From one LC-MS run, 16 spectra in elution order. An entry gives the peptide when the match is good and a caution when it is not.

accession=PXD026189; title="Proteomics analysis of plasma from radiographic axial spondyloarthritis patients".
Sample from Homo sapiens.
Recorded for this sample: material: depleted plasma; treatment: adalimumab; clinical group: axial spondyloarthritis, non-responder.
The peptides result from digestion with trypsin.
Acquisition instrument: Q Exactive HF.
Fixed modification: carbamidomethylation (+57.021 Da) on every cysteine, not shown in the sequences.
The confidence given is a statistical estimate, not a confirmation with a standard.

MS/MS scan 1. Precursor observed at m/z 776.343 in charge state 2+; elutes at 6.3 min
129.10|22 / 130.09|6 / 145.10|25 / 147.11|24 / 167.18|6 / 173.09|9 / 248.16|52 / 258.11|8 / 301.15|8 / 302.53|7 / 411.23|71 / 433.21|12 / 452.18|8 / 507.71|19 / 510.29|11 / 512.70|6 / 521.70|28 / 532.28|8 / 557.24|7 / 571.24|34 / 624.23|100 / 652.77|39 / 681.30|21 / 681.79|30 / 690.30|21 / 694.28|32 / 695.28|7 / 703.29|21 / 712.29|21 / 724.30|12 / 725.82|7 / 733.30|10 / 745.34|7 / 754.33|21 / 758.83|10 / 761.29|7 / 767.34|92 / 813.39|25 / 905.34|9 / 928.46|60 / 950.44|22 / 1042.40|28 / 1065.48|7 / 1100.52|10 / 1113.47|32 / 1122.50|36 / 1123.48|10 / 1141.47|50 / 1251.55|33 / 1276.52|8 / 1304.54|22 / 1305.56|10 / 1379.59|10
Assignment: TAQEGDHGSHVYTK, carrying a sodium ion in place of a proton (+21.982 Da) at an undetermined site (90%)
Taxon: Homo sapiens
Neutral mass: 1550.671 Da
What each peak is: 147.11 y(1), 248.16 y(2), 411.23 y(3), 510.29 y(4), 928.46 y(8), 1065.48 y(9), 1122.50 y(10), 1251.55 y(11), 1379.59 y(12), 690.30 y(12)++, 725.82 y(13)++, 173.09 b(2), 301.15 b(3), 624.23 b(6), 761.29 b(7), 905.34 b(9), 1042.40 b(10), 521.70 b(10)++, 1141.47 b(11), 571.24 b(11)++, 1304.54 b(12), 652.77 b(12)++, 703.29 b(13)++, 129.10 y(1)-H2O, 130.09 y(1)-NH3, 681.30 y(12)-H2O++, 681.79 y(12)-NH3++, 512.70 b(10)-H2O++, 694.28 b(13)-H2O++, 145.10 a(2), 1113.47 a(11), 767.34 p-H2O++, 258.11 internal QE

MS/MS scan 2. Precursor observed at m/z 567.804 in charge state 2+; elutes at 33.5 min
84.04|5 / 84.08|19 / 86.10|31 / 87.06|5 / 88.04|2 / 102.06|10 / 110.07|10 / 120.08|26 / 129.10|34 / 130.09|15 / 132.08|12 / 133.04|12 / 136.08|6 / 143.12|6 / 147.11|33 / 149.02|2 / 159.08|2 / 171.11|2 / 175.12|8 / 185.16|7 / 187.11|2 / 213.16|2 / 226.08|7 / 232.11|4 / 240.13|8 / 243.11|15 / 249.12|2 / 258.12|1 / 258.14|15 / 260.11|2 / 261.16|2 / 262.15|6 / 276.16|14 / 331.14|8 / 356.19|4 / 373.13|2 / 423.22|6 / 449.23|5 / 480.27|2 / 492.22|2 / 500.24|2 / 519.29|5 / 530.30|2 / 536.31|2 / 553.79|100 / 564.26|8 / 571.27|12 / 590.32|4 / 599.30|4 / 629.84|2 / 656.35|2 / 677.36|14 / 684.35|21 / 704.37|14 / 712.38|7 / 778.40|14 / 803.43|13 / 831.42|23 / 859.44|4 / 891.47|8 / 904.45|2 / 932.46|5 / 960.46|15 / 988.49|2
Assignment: M(ox)RD(-h2o)VVLFEK (85%); or something unlisted (15%)
Chemical formula: C51H83N13O14S
Theoretical neutral mass: 1133.5903 Da
Neutral mass: 1133.593 Da
Order not fixed by the main ion series: M1-V4
What each peak is: 147.11 y(1), 276.16 y(2), 423.22 y(3), 536.31 y(4), 500.24 b(4), 599.30 b(5), 712.38 b(6), 859.44 b(7), 988.49 b(8), 129.10 y(1)-H2O, 130.09 y(1)-NH3, 258.14 y(2)-H2O, 519.29 y(4)-NH3, 84.04 E-H2O immonium, 84.08 K-NH3 immonium, 86.10 L/I immonium, 102.06 E immonium, 120.08 F immonium

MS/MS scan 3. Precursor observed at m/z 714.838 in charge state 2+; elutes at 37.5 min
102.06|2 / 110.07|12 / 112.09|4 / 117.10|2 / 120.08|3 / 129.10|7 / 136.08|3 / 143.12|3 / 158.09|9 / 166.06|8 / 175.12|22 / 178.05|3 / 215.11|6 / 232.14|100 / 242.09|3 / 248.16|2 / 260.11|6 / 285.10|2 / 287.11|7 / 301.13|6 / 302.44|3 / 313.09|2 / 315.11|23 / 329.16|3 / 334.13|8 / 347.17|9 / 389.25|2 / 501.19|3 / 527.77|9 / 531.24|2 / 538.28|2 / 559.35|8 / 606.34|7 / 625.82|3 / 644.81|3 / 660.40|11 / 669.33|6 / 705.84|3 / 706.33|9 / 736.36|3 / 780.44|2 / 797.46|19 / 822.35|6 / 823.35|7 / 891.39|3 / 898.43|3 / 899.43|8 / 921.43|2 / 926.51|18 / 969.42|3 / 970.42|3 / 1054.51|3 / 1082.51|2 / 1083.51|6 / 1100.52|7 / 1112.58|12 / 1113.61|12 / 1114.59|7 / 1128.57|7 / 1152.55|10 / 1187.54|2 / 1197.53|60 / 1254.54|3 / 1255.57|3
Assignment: VCNRYEFLN(deam)GR (99%)
Chemical formula: C61H93N19O19S
Theoretical neutral mass: 1427.6616 Da
Taxon: Homo sapiens
Neutral mass: 1427.661 Da
Order not fixed by the main ion series: V1-C2, N3-R4
What each peak is: 175.12 y(1), 232.14 y(2), 347.17 y(3), 736.36 y(6), 899.43 y(7), 260.11 b(2), 822.35 b(6), 969.42 b(7), 1082.51 b(8), 1197.53 b(9), 158.09 y(1)-NH3, 215.11 y(2)-NH3, 329.16 y(3)-H2O, 1152.55 y(9)-NH3, 1054.51 a(8), 705.84 p-H2O++, 706.33 p-NH3++, 102.06 E immonium, 112.09 R-NH3 immonium, 120.08 F immonium, 136.08 Y immonium

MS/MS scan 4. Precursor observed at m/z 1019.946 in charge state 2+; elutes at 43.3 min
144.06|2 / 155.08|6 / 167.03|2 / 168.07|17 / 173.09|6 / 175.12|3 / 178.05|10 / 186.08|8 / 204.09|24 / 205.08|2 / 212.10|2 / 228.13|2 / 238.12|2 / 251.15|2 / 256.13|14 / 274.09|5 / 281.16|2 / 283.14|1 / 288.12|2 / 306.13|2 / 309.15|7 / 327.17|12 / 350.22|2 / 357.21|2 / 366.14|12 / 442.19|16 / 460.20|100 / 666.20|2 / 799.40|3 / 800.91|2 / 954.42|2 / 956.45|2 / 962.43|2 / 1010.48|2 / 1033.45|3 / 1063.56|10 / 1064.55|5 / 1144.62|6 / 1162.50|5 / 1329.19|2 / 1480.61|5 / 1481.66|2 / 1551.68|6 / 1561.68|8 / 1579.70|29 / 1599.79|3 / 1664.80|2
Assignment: KYTYNYEAESSSGVPGTAD (90%)
Chemical formula: C88H127N21O35
Theoretical neutral mass: 2037.8803 Da
Taxon: Homo sapiens
Neutral mass: 2037.877 Da
Order not fixed by the main ion series: K1-E7, S10-G13, P15-G16, A18-D19
What each peak is: 205.08 y(2), 306.13 y(3), 460.20 y(5), 962.43 b(7), 1033.45 b(8), 1162.50 b(9), 1480.61 b(13), 1579.70 b(14), 288.12 y(3)-H2O, 442.19 y(5)-H2O, 1561.68 b(14)-H2O, 1551.68 a(14), 155.08 internal PG, 173.09 internal TA, 238.12 internal PGT-H2O, 256.13 internal PGT, 327.17 internal PGTA

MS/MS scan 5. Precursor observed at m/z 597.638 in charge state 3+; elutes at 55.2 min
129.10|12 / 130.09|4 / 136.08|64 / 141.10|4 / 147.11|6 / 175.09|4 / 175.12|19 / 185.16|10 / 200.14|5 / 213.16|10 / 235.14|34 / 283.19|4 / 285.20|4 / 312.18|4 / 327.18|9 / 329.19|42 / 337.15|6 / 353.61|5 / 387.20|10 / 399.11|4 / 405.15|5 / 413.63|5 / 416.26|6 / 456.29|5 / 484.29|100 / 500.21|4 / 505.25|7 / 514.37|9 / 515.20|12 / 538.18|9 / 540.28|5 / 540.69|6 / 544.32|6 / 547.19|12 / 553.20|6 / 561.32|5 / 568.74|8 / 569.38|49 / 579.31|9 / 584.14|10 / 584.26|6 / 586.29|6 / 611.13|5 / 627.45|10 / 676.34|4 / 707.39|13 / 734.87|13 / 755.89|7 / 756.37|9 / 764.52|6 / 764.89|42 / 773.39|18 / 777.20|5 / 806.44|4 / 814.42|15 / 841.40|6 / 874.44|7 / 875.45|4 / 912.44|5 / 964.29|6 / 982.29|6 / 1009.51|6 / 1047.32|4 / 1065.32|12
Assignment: YVGGQEHFAHLLILR with a calcium ion in place of two protons (+37.947 Da) (unlocalised) (90%)
Taxon: Homo sapiens
Neutral mass: 1789.892 Da
What each peak is: 175.12 y(1), 514.37 y(4), 627.45 y(5), 764.52 y(6), 764.89 y(13)++, 814.42 y(14)++, 405.15 b(7)++, 755.89 y(13)-H2O++, 756.37 y(13)-NH3++, 235.14 a(2), 136.08 Y immonium

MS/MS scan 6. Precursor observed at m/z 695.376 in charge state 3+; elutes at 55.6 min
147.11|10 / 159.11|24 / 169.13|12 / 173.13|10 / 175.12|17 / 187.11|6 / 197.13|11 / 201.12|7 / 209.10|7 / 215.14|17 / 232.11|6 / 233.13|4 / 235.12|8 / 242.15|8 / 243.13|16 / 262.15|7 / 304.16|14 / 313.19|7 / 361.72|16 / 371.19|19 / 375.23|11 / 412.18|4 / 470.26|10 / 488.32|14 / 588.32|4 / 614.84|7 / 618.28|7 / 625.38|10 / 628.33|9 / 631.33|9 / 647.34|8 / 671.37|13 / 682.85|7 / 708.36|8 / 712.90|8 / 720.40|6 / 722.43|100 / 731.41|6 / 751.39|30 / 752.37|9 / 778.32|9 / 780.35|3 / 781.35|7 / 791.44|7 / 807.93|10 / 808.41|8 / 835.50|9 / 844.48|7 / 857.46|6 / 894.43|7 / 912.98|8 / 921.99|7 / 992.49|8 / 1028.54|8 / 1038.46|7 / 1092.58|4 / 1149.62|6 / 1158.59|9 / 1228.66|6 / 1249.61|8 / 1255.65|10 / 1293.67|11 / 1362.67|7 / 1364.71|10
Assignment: LQQ(deam)VLHAGSGPCLPHLLSR (65%); or LQ(deam)QVLHAGSGPCLPHLLSR (30%)
Taxon: Homo sapiens
Neutral mass: 2083.106 Da
What each peak is for the leading candidate: 175.12 y(1), 262.15 y(2), 375.23 y(3), 488.32 y(4), 625.38 y(5), 313.19 y(5)++, 722.43 y(6), 361.72 y(6)++, 835.50 y(7), 1092.58 y(9), 1149.62 y(10), 1293.67 y(12), 647.34 y(12)++, 1364.71 y(13), 682.85 y(13)++, 751.39 y(14)++, 807.93 y(15)++, 857.46 y(16)++, 921.99 y(17)++, 242.15 b(2), 371.19 b(3), 470.26 b(4), 720.40 b(6), 791.44 b(7), 1249.61 b(12), 1362.67 b(13), 912.98 y(17)-H2O++, 173.13 internal LS-CO, 201.12 internal LS, 209.10 internal HA, 235.12 internal PH

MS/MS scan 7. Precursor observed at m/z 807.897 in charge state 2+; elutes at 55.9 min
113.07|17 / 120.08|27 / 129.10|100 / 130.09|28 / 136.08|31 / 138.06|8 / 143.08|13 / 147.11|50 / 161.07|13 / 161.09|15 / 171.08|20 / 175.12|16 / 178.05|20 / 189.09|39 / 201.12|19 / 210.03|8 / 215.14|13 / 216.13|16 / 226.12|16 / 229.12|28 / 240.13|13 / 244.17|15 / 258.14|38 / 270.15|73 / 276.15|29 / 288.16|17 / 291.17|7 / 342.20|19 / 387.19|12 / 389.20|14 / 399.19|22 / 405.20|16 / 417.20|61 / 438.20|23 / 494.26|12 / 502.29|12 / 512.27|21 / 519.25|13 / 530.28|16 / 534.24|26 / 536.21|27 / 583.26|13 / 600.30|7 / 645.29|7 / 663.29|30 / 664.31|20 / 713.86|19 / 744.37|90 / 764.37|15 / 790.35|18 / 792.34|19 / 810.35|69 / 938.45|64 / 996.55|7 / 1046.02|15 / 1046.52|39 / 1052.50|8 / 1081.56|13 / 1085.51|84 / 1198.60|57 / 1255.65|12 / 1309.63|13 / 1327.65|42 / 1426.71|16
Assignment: STVELFKFQ(deam)EEEK (99%)
Chemical formula: C73H111N15O26
Theoretical neutral mass: 1613.7825 Da
Taxon: Homo sapiens
Neutral mass: 1613.779 Da
Order not fixed by the main ion series: none
What each peak is: 147.11 y(1), 276.15 y(2), 405.20 y(3), 534.24 y(4), 663.29 y(5), 810.35 y(6), 938.45 y(7), 1085.51 y(8), 1198.60 y(9), 1327.65 y(10), 1426.71 y(11), 713.86 y(11)++, 764.37 y(12)++, 189.09 b(2), 288.16 b(3), 417.20 b(4), 530.28 b(5), 1081.56 b(9), 129.10 y(1)-H2O, 130.09 y(1)-NH3, 258.14 y(2)-H2O, 387.19 y(3)-H2O, 792.34 y(6)-H2O, 1309.63 y(10)-H2O, 171.08 b(2)-H2O, 270.15 b(3)-H2O, 399.19 b(4)-H2O, 512.27 b(5)-H2O, 161.09 a(2), 502.29 a(5), 201.12 internal TV, 229.12 internal VE, 342.20 internal VEL, 120.08 F immonium

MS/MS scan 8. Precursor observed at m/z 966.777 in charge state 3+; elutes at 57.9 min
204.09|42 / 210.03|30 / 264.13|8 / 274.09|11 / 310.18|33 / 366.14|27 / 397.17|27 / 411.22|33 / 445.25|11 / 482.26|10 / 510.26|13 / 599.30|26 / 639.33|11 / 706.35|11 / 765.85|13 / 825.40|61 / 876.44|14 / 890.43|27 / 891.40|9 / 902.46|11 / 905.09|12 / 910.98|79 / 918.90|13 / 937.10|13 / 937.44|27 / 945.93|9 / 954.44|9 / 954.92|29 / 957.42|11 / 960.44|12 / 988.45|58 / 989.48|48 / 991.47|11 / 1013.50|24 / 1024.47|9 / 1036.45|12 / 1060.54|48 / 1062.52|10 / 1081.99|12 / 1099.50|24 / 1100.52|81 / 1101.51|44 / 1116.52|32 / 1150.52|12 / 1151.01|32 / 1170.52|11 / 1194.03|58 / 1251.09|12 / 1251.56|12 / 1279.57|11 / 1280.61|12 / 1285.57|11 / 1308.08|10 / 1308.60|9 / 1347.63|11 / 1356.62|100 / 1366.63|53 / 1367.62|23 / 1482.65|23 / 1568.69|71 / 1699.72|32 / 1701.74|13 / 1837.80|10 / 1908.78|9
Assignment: no reliable match
Neutral mass: 2897.309 Da

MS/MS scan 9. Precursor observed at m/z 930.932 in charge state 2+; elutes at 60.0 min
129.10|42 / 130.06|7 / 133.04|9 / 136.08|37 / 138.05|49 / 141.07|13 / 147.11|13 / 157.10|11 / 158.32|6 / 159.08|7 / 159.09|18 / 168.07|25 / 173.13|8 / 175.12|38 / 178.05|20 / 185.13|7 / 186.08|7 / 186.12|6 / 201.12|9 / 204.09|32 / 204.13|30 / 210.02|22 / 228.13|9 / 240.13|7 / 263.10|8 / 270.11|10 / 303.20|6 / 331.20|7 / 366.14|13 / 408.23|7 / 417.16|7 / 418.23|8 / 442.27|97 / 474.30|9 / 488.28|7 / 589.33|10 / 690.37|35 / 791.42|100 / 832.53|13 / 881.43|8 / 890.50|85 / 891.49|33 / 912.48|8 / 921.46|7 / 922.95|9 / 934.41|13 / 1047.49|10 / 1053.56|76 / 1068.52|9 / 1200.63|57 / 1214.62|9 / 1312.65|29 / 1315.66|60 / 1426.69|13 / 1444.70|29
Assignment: GTQ(deam)EQ(deam)DFYVTSETVVR (90%); or GTQ(deam)EQDFYVTSETVVR selected as M+1 (5%)
Chemical formula: C80H121N19O32
Theoretical neutral mass: 1859.8425 Da
Taxon: Homo sapiens
Neutral mass: 1859.849 Da
Order not fixed by the main ion series: G1-T2, Q3-E4, S11-E12, T13-V15
What each peak is for the leading candidate: 175.12 y(1), 474.30 y(4), 690.37 y(6), 791.42 y(7), 890.50 y(8), 1053.56 y(9), 1200.63 y(10), 1315.66 y(11), 1444.70 y(12), 159.08 b(2), 417.16 b(4), 1426.69 y(12)-H2O, 141.07 b(2)-H2O, 270.11 b(3)-H2O, 173.13 internal VT-CO, 201.12 internal VT, 136.08 Y immonium

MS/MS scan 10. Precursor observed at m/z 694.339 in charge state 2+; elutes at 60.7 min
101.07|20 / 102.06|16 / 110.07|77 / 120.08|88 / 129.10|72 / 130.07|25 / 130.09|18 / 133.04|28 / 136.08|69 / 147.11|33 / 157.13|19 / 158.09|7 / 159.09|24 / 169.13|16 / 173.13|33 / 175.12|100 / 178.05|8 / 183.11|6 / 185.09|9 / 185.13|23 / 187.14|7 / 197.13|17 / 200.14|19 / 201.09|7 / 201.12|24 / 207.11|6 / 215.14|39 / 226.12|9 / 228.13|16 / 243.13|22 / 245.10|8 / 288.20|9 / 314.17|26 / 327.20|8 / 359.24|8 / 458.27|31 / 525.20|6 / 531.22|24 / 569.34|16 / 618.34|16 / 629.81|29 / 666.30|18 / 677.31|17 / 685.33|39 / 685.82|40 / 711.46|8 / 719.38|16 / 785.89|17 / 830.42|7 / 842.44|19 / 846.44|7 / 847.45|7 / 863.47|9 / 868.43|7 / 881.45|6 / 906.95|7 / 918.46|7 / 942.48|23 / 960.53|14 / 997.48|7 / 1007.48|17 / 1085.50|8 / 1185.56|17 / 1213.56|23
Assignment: unknown
Neutral mass: 1386.663 Da

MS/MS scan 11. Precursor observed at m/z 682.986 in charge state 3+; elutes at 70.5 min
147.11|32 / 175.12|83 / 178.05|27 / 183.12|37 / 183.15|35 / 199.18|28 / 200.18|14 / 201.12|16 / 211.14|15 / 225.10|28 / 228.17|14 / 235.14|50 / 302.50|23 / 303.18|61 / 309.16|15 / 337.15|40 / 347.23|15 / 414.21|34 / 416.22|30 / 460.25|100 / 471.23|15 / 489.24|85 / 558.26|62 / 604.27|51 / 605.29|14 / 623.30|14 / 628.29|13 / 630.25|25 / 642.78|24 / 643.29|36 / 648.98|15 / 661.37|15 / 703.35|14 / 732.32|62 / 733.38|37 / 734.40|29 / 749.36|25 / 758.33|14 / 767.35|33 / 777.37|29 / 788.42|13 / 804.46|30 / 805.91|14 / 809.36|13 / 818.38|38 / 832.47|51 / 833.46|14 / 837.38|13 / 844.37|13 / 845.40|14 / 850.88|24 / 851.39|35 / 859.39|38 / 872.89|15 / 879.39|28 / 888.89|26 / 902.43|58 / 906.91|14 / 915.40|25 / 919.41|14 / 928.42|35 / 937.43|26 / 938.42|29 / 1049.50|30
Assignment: not identified
Neutral mass: 2045.936 Da

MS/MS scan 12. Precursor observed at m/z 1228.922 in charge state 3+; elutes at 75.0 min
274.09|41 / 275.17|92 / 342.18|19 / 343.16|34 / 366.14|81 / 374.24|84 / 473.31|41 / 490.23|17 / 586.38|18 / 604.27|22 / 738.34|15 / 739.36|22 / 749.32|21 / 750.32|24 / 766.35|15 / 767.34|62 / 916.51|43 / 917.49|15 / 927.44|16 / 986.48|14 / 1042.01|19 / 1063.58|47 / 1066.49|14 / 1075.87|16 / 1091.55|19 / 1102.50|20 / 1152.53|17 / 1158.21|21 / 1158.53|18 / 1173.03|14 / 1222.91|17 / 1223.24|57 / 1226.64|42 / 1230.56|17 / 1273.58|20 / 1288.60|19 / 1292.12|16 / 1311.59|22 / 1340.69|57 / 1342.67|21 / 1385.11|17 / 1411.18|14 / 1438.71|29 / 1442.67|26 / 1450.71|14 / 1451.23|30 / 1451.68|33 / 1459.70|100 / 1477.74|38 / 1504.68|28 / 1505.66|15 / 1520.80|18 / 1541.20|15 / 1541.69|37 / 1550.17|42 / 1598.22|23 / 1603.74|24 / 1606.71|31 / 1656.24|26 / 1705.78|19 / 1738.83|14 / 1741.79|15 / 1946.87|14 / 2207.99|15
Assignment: N(deam)VQFNYPHTSVTDVTQNNFHNYFGGSEIVVAGK (50%); or NVQ(deam)FNYPHTSVTDVTQNNFHNYFGGSEIVVAGK (40%)
Taxon: Homo sapiens
Neutral mass: 3683.744 Da
What each peak is for the leading candidate: 275.17 y(3), 374.24 y(4), 473.31 y(5), 586.38 y(6), 916.51 y(10), 1063.58 y(11), 1226.64 y(12), 1340.69 y(13), 1477.74 y(14), 739.36 y(14)++, 1738.83 y(16), 1292.12 y(24)++, 1342.67 y(25)++, 1411.18 y(26)++, 1459.70 y(27)++, 343.16 b(3), 490.23 b(4), 604.27 b(5), 767.34 b(6), 1102.50 b(9), 1288.60 b(11), 1504.68 b(13), 1603.74 b(14), 1946.87 b(17), 2207.99 b(19), 1173.03 b(20)++, 1311.59 b(22)++, 1385.11 b(23)++, 1550.17 b(27)++, 1606.71 b(28)++, 1656.24 b(29)++, 1705.78 b(30)++, 1450.71 y(27)-H2O++, 749.32 b(6)-H2O, 750.32 b(6)-NH3, 1541.20 b(27)-H2O++, 1541.69 b(27)-NH3++, 1598.22 b(28)-NH3++, 1222.91 p-H2O+++, 1223.24 p-NH3+++

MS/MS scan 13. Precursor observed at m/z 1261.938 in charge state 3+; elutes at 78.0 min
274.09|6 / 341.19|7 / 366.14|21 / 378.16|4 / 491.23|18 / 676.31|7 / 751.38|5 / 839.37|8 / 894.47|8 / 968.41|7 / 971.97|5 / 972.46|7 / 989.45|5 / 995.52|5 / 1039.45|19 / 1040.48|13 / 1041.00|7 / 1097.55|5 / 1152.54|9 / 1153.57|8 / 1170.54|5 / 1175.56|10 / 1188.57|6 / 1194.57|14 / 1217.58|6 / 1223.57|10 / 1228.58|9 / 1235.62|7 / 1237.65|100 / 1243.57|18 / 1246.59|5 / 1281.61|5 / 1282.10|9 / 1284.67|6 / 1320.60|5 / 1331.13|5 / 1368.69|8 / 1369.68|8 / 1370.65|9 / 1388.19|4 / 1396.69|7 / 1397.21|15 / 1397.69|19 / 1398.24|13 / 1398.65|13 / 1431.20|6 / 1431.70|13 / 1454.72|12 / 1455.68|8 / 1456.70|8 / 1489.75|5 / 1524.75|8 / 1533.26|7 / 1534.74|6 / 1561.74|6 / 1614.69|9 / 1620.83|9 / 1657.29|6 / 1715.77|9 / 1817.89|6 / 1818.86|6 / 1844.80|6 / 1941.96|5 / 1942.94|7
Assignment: VSNGAGTM(ox)SVSLVADENPFAQGALKSEDCFILDHGK selected as M+3 (55%); or something unlisted (45%)
Neutral mass: 3782.792 Da (M+3 peak)
What each peak is: 341.19 y(3), 1320.60 y(11), 1561.74 y(13), 1817.89 y(16), 1188.57 y(21)++, 1281.61 y(23)++, 1331.13 y(24)++, 1431.20 y(26)++, 972.46 y(8)-NH3, 989.45 b(11)-H2O, 1282.10 y(23)++ iso1, 1431.70 y(26)++ iso1

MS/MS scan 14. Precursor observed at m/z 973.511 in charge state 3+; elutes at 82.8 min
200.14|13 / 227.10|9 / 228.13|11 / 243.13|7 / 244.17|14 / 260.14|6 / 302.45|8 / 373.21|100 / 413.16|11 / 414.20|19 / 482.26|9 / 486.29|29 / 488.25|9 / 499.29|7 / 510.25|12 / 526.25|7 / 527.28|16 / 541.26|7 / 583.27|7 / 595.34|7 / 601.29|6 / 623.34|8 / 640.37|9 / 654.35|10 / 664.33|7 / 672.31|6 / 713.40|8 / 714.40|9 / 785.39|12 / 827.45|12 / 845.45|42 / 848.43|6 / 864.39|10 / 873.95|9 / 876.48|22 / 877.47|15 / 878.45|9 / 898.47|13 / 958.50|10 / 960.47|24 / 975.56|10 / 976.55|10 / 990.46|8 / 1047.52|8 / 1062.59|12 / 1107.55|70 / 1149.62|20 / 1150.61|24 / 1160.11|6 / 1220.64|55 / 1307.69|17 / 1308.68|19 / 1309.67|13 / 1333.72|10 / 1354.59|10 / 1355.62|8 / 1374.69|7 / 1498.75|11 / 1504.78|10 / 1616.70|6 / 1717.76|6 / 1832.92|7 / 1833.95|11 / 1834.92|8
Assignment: AVDQ(deam)SVLLMKPDAELSASSVYNLLPEK (50%); or something unlisted (50%)
Neutral mass: 2917.511 Da
What each peak is: 373.21 y(3), 486.29 y(4), 876.48 y(7), 975.56 y(8), 1062.59 y(9), 1149.62 y(10), 1220.64 y(11), 1307.69 y(12), 654.35 y(12)++, 1832.92 y(17), 1374.69 y(25)++, 601.29 b(6), 827.45 b(8), 958.50 b(9), 1498.75 b(14), 1150.61 y(21)-H2O++, 1308.68 y(24)-NH3++, 583.27 b(6)-H2O, 200.14 internal NL-CO, 227.10 internal PE, 228.13 internal NL, 243.13 internal EL, 260.14 internal MK, 413.16 internal PDAE, 526.25 internal PDAEL

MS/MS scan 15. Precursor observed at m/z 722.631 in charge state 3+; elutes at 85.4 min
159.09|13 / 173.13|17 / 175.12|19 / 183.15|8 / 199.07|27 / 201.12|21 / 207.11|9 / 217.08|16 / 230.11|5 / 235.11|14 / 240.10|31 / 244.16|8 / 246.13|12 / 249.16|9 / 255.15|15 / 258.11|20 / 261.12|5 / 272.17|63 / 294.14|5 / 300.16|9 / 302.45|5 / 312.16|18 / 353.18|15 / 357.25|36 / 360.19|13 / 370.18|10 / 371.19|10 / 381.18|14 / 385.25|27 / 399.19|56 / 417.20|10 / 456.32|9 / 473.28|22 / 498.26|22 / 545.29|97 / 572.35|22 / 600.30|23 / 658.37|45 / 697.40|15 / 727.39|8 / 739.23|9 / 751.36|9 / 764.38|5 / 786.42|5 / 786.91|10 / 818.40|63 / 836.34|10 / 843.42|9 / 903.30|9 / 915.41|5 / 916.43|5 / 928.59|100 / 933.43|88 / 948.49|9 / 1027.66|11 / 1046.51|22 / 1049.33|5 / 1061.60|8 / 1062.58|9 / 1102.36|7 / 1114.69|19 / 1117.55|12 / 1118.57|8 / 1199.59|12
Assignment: EQLGEFYEALDCLCIPR and an iron(III) ion in place of three protons (+52.911 Da), position not fixed by the fragments (90%)
Taxon: Homo sapiens
Neutral mass: 2164.871 Da
What each peak is: 175.12 y(1), 272.17 y(2), 385.25 y(3), 545.29 y(4), 658.37 y(5), 818.40 y(6), 933.43 y(7), 1046.51 y(8), 1117.55 y(9), 258.11 b(2), 371.19 b(3), 1049.33 b(8), 255.15 y(2)-NH3, 915.41 y(7)-H2O, 240.10 b(2)-H2O, 353.18 b(3)-H2O, 739.23 b(6)-H2O, 1102.36 b(9)-H2O, 230.11 a(2), 300.16 internal ALD

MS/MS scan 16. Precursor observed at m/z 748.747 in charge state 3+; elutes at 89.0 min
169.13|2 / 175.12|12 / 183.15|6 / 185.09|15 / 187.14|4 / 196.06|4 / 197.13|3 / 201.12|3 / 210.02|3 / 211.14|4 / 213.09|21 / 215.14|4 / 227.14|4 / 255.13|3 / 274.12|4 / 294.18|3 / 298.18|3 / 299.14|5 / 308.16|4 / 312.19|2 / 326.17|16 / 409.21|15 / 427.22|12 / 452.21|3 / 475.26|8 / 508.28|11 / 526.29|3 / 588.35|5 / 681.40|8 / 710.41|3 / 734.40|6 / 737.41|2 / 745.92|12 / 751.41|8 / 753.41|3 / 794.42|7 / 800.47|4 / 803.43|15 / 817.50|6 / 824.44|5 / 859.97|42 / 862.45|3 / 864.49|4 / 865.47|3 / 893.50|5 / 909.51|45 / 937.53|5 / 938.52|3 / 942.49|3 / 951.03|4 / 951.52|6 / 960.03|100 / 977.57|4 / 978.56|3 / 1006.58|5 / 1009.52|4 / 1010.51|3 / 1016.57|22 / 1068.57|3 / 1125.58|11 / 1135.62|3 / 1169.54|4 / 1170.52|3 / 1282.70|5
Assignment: SLPEADLHLTKALTH(ox)TVAPTL (25%); or SLPEADLH(ox)LTKALTHTVAPTL (5%); or something unlisted (70%)
Neutral mass: 2243.219 Da
What each peak is for the leading candidate: 909.51 y(17)++, 201.12 b(2), 298.18 b(3), 427.22 b(4), 745.92 b(14)++, 215.14 y(2)-H2O, 312.19 y(3)-H2O, 865.47 y(16)-NH3++, 409.21 b(4)-H2O